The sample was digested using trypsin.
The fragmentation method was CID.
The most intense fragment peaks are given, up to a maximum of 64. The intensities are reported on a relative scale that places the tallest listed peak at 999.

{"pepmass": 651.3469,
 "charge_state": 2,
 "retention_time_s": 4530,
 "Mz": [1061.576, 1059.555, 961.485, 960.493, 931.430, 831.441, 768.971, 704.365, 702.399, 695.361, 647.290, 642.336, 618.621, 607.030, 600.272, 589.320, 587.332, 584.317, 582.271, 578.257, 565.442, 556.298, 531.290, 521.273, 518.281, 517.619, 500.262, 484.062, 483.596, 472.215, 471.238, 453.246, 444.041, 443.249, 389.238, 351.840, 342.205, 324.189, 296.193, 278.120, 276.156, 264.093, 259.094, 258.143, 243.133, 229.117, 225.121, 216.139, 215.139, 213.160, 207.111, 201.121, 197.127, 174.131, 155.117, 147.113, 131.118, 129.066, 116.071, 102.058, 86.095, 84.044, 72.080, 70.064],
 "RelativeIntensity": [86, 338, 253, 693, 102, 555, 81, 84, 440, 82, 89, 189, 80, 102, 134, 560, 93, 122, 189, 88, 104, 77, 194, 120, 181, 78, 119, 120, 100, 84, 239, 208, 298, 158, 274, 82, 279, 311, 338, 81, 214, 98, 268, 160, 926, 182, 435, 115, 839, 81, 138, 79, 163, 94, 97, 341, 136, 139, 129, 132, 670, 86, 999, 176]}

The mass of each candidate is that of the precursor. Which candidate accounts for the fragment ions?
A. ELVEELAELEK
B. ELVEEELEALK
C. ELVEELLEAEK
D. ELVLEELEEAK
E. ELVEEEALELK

Answer: A
Match counts for b and y ions: 12 for A, 8 for B, 10 for C, 6 for D and 9 for E.

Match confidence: near certain
Peak labels: 72.080 imm V | 243.133 b2 | 215.139 a2 | 960.493 y8 | 86.095 imm L/I | 589.320 y5 | 831.441 y7 | 702.399 y6 | 225.121 b2-18 | 147.113 y1 | 1059.555 y9 | 324.189 b3-18 | 342.205 b3 | 389.238 y3 | 259.094 EE internal | 471.238 b4 | 276.156 y2 | 642.336 precursor-18^2 | 582.271 b5-18 | 229.117 VE internal | 518.281 y4 | 258.143 y2-18 | 443.249 a4 | 521.273 y9-18^2 | 500.262 y4-18 | 84.044 imm E-18 | 695.361 b6-18 | 213.160 LV internal | 201.121 VE-28 internal